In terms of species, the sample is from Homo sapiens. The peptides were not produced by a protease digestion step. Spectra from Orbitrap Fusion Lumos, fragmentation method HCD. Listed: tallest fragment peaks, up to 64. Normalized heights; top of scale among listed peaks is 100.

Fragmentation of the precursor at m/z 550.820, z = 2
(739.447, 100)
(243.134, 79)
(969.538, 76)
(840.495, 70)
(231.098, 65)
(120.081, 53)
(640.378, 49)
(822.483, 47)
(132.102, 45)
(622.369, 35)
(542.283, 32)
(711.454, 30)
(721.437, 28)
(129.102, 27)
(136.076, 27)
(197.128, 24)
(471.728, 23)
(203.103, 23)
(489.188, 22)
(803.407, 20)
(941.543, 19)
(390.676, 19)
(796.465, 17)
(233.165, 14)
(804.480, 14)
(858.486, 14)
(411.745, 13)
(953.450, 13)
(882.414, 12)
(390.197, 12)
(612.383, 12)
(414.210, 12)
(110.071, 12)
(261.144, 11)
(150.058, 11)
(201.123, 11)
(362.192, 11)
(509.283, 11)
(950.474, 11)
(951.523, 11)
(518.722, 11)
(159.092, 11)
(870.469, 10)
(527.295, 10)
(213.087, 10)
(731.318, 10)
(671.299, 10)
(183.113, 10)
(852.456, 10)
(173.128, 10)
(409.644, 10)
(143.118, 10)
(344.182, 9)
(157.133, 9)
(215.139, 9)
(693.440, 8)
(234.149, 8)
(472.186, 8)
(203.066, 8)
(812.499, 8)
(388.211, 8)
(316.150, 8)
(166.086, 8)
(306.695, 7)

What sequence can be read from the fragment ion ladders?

For the precursor at m/z 550.820 in charge state 2+, the neutral mass is 1099.625 Da.

The y ladder begins at 19.018 (water plus a proton) and is read from the C-terminus:
y1 132.102: +113.084 = L/I
y2 261.144: +129.042 = E
y3 362.192: +101.048 = T
From the last y ion up to MH+: 738.44 = a stretch of undetermined residues

b series | from N-terminus | start H+ (1.007):
b(n) 414.210: +413.203 = a stretch of undetermined residues
b(n) 527.295: +113.085 = L/I
b(n) 640.378: +113.083 = L/I
b(n) 739.447: +99.069 = V
b(n) 840.495: +101.048 = T
b(n) 969.538: +129.043 = E
Remaining mass between the last b ion and MH+ - H2O: 113.08 = L/I

Partial sequence: [gap 413.203]LLVTEL. Mass does not tell L from I, so L stands for either.

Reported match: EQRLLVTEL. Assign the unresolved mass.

413.203 Da is EQR, whose residues add up to 413.202.
Calculated mass 1099.624 Da; observed 1099.625 Da.

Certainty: high
Assignments:
132.102 → y1+
261.144 → y2+
362.192 → y3+
414.210 → b3+
527.295 → b4+
640.378 → b5+
739.447 → b6+
840.495 → b7+
969.538 → b8+
243.134 → y2-H2O+
344.182 → y3-H2O+
509.283 → b4-H2O+
622.369 → b5-H2O+
721.437 → b6-H2O+
822.483 → b7-H2O+
411.745 → b7-H2O++
951.523 → b8-H2O+
612.383 → a5+
711.454 → a6+
812.499 → a7+
941.543 → a8+
173.128 → int. VT-CO
183.113 → int. VT-H2O
201.123 → int. VT
203.103 → int. TE-CO
213.087 → int. TE-H2O
231.098 → int. TE